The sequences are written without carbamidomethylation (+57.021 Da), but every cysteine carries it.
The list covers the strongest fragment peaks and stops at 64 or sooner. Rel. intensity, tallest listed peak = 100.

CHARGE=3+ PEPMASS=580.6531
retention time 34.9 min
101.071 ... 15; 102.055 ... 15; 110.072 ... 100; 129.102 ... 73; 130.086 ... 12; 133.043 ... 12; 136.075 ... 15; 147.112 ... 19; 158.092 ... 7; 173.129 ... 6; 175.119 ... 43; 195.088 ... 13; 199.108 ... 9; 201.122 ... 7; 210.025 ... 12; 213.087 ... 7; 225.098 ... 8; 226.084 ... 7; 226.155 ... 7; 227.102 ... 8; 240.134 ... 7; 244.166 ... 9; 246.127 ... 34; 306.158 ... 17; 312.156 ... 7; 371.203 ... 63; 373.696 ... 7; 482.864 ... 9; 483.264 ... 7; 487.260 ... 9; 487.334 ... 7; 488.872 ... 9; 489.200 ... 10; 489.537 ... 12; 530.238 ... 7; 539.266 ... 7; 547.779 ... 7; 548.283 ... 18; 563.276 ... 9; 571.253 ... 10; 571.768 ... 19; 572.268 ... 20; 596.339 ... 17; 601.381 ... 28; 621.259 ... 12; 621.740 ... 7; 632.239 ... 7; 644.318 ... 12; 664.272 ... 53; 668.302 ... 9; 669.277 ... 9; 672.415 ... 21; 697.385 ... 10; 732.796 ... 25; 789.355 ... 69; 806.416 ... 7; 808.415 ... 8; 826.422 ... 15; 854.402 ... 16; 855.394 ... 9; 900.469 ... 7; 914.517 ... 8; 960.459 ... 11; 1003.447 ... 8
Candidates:
- KPEGAITENQANAIRK [99%]
Chemical formula: C73H126N24O25
Calculated mass: 1738.9326 Da
Precursor mass error: +2.8 ppm
Explained intensity: 26%
Bond coverage: 10 of 15
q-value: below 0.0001
Protein: COMM domain-containing protein 1 (DPMN_101748, A0A9D4LJI4)
Precursor neutral mass: 1738.937 Da
Order not shown by the fragments: E3-A5, N9-Q10, A13-R15
Interpreted peaks: 101.071 = imm. Q; 102.055 = imm. E; 129.102 = y(1)-H2O; 130.086 = y(1)-NH3; 147.112 = y(1); 226.155 = b(2); 244.166 = y(4)(2+); 483.264 = b(5); 487.334 = y(4); 596.339 = b(6); 601.381 = y(5); 672.415 = y(6); 697.385 = b(7); 806.416 = y(15)(2+); 808.415 = b(8)-H2O; 826.422 = b(8); 914.517 = y(8)

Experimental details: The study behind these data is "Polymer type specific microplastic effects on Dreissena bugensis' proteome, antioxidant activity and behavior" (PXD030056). Species of origin: Dreissena rostriformis bugensis. Sample conditions: material: digestive gland. The enzyme used for digestion was trypsin. Mass spectrometer used: Q Exactive HF-X.